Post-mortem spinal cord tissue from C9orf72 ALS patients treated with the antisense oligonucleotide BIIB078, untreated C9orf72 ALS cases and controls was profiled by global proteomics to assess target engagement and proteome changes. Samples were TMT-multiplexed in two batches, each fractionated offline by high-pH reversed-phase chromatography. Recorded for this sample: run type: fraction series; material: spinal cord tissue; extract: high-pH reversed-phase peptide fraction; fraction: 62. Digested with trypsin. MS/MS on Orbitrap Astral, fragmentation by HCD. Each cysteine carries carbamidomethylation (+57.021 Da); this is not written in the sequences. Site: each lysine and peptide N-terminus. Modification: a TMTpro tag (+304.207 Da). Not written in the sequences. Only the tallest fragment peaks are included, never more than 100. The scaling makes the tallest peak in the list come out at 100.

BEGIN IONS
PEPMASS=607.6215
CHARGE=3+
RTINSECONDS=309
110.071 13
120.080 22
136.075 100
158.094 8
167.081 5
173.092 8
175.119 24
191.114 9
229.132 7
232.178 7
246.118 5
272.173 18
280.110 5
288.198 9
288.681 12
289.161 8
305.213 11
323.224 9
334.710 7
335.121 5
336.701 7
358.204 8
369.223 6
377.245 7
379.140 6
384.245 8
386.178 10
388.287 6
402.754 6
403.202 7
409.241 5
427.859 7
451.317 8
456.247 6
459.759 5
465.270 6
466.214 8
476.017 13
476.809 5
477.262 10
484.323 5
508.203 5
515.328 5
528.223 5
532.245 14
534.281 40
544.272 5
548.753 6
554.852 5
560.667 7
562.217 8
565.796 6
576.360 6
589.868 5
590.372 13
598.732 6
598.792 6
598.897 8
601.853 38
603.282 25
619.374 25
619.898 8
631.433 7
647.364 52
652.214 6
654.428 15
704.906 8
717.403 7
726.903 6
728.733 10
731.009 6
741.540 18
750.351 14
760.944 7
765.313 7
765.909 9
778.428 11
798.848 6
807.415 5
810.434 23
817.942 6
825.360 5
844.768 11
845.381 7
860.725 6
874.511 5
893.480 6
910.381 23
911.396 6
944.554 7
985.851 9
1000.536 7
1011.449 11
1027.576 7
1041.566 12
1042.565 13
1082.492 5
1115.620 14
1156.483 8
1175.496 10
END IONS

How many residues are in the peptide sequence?
Residues: 13.

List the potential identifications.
{"DGGIYTCFAENNR": "near certain, 99%"}

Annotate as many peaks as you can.
136.075 is imm(Y), 647.364 is b4, 534.281 is b3, 603.282 is y5, 619.374 is a4, 175.119 is y1, 910.381 is y7, 810.434 is b5, 120.080 is imm(F), 532.245 is y4, 750.351 is y6, 305.213 is tag ion, 386.178 is y3-NH3, 477.262 is b2, 1156.483 is y9-H2O, 289.161 is y2, 158.094 is y1-NH3, 403.202 is y3, 379.140 is int. CFA

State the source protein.
Contactin-1 (CNTN1, Q12860), residues 478 to 490.

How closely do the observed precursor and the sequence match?
The m/z calculates to 607.6234, so the error is -3.1 ppm.

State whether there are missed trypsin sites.
None were missed.